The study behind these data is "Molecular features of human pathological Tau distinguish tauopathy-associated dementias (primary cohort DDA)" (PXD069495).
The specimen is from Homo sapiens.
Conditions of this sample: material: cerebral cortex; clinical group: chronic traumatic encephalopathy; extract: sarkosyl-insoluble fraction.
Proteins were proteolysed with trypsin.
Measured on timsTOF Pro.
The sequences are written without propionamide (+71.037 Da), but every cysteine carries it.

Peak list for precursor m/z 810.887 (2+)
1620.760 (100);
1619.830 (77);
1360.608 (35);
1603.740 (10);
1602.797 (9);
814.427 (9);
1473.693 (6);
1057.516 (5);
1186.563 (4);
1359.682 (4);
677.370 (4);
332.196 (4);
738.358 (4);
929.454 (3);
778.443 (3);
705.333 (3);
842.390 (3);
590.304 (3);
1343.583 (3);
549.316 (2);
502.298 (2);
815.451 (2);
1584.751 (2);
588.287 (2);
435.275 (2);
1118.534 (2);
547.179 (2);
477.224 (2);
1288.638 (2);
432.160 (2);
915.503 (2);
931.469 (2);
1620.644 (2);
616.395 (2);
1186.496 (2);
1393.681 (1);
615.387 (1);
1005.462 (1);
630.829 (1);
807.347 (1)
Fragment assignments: 435.275 [y3 +FLR] | 549.316 [y4 +N] | 677.370 [y5 +Q] | 814.427 [y6 +H] | 929.454 [y7 +D] | 1057.516 [y8 +Q] | 1186.563 [y9 +E] | 1360.608 [y10 +C] | 1473.693 [y11 +I] | 807.347 [b6] | 1186.496 [b9 +HQN] | 1343.583 [y10-NH3] | 1620.760 [prec] | 547.179 [CEQD internal]
What it could be: {"FICEQDHQNFLR": "99%"}
Modifications: only the fixed ones | Cleavages seen: 9 of 11 | Organism: Homo sapiens | Neutral mass: 1619.759 Da | Residues the ladder does not order: F10-R12